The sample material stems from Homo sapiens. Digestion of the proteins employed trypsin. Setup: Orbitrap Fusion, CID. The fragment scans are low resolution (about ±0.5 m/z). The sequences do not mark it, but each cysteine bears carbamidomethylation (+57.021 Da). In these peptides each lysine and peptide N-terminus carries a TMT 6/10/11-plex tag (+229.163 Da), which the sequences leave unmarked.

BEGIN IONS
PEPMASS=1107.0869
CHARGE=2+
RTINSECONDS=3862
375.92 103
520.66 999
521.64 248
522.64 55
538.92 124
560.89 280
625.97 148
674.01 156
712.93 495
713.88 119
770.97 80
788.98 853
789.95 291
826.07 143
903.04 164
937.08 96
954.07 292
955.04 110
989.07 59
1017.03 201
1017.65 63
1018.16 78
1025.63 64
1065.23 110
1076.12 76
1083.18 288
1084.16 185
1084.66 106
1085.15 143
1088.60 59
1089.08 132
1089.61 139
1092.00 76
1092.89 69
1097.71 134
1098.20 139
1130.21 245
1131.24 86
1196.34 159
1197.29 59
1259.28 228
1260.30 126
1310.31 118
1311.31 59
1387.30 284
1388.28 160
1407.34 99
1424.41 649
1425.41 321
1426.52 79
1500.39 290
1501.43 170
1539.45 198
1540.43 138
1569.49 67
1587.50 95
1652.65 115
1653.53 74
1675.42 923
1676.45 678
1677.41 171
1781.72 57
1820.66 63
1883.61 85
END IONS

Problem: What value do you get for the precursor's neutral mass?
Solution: With 1.00728 as the proton mass, (m/z − 1.00728) × 2 = 2212.159 Da.

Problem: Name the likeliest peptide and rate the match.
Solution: TTEIDNNIEQISSYK (99%)

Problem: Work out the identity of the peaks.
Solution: y1 (375.92), y2 (538.92), y3 (625.97), y4 (712.93), y5 (826.07), y6 (954.07), y7 (1083.18), y8 (1196.34), y9 (1310.31), y10 (1424.41), y11 (1539.45), y12 (1652.65), y13 (1781.72), b3 (560.89), b4 (674.01), b5 (788.98), b6 (903.04), b7 (1017.03), b8 (1130.21), b9 (1259.28), b10 (1387.30), b11 (1500.39), b12 (1587.50), y6-NH3 (937.08), y7-H2O (1065.23), y10-NH3 (1407.34), b5-H2O (770.97), b12-H2O (1569.49), b14-NH3 (1820.66), a7 (989.07), precursor-H2O 2+ (1097.71), y4 13C (713.88), b5 13C (789.95), y6 13C (955.04), y7 13C (1084.16), b8 13C (1131.24), y8 13C (1197.29), b9 13C (1260.30), y9 13C (1311.31), b10 13C (1388.28), y10 13C (1425.41), b11 13C (1501.43), y11 13C (1540.43), y12 13C (1653.53)

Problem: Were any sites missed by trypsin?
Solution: There are none.

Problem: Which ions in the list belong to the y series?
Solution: y1, y2, y3, y4, y5, y6, y7, y8, y9, y10, y11, y12 and y13.

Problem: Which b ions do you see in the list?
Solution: b3, b4, b5, b6, b7, b8, b9, b10, b11 and b12.